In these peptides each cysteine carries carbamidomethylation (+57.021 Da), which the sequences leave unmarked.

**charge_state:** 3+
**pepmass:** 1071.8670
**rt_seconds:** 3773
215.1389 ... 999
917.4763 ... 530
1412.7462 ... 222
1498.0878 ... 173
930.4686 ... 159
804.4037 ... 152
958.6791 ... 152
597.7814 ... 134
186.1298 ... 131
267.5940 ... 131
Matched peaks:
mz,ion
215.1389,y2
804.4037,b7
917.4763,b8
1412.7462,b13
First choice: YDIPFPAIPEVGISGEEVTDVNWDEIIPV (0.60)
Measured neutral mass: 3212.579 Da

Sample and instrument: The analysed material came from Ferrimicrobium acidiphilum DSM 19497. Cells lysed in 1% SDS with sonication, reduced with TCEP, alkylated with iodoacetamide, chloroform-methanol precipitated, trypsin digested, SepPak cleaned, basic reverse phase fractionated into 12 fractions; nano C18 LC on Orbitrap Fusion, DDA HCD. Recorded for this sample: strain: DSM 19497; material: cells. The sample was digested using trypsin. Acquired on Orbitrap Fusion with HCD.